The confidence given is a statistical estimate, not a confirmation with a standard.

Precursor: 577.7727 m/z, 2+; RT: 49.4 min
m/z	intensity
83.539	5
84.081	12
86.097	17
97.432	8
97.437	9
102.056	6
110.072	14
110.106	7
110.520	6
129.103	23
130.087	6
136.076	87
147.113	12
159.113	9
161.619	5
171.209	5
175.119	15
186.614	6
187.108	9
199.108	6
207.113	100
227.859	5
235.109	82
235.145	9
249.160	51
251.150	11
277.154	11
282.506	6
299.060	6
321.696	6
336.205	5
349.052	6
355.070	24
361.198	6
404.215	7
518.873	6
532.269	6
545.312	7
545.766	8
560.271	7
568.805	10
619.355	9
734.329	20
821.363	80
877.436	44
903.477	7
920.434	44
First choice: AYVSSDQQEK, 99%
Modifications: none; Molecular formula: C48H75N13O20; Intensity explained: 59%; Bonds covered: 6 of 9; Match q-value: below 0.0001; Taxon: Mus musculus; Observed mass: 1153.531 Da; Order taken from the database: A1-Y2, S5-D6, Q8-E9
Peak annotations: 207.11 a2; 136.08 Imm-Y; 235.11 b2; 821.36 y7; 920.43 y8; 129.10 y1-18; 734.33 y6; 147.11 y1; 84.08 Imm-K-17; 159.11 int(VS-28); 187.11 int(VS); 404.22 y3; 532.27 y4; 102.06 Imm-E; 130.09 y1-17

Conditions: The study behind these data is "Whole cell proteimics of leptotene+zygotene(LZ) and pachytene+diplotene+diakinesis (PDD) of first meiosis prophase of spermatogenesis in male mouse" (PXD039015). Origin (species): Mus musculus. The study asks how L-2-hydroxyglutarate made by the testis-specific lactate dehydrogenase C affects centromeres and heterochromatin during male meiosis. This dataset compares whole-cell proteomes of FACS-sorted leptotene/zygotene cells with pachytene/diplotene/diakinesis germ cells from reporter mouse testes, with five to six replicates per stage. Digestion of the proteins employed trypsin. Setup: Q Exactive Plus, HCD.